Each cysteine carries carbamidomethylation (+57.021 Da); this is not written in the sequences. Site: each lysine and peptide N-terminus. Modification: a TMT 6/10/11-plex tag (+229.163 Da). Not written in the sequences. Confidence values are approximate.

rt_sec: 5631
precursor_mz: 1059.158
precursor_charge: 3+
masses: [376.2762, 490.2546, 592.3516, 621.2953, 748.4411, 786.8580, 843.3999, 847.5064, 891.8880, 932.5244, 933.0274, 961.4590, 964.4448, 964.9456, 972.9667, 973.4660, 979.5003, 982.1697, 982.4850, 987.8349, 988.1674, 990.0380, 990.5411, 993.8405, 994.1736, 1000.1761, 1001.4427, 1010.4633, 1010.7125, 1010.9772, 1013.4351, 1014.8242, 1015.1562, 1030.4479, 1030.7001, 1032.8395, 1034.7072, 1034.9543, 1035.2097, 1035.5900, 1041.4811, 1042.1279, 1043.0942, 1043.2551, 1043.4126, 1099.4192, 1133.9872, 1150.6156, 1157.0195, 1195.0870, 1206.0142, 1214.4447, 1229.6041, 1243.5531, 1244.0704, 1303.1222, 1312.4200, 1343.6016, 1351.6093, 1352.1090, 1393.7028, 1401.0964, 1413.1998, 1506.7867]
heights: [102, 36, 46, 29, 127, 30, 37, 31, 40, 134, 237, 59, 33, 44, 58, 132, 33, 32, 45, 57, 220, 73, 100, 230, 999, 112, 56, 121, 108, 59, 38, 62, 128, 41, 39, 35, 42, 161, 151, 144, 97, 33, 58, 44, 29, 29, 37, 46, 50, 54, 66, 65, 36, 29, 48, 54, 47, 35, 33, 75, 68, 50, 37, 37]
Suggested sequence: MEMS(+79.97)NNT(+79.97)DKINEDSTVGVTDK (confidence 99%)
Modified residues: phosphorylation on S4 and phosphorylation on T7
Formula: C116[13C]12H216N29[15N]3O52P2S2
Theoretical neutral mass: 3174.4472 Da
Matched intensity: 30%
Bond coverage: 12 of 20
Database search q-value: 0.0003
Source protein: SNF2 helicase, putative (PF3D7_0624600, C6KT82)
Protein's organism: Plasmodium falciparum
Observed mass: 3174.452 Da
Assignments: 376.2762 y1 +K, 592.3516 y3 +TD, 748.4411 y5 +GV, 847.5064 y6 +V, 1035.5900 y8 +ST, 1150.6156 y9 +D, 1393.7028 y11 +NE, 1506.7867 y12 +I, 932.5244 y13 2+ +K, 990.0380 y14 2+ +D, 1343.6016 y19 2+, 490.2546 b2 +ME, 621.2953 b3 +M, 1312.4200 b8, 891.8880 b10 2+ +KI, 1013.4351 b12 2+ +NE, 1099.4192 b7-H3PO4, 1214.4447 b8-H3PO4, 964.4448 b12-H3PO4 2+, 1351.6093 b20-H3PO4 2+, 933.0274 y13 2+ 13C, 964.9456 b12-H3PO4 2+ 13C, 990.5411 y14 2+ 13C, 1352.1090 b20-H3PO4 2+ 13C

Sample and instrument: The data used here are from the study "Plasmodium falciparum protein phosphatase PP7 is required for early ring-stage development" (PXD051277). Species: Plasmodium falciparum 3D7. Experimental condition: strain: 3D7 DiCre PP7-HA:loxP; material: schizonts (saponin-lysed parasite pellet); medium: RPMI 1640 with Albumax II in human erythrocytes; extract: SMOAC phosphopeptide enrichment, basic reversed-phase fractionation; tmt channels: vehicle (DMSO) vs rapamycin-induced PP7 disruption, 5 each; fraction: fraction 4. Digestion was done with trypsin. MS2 spectra: CID, acquired on Orbitrap Eclipse.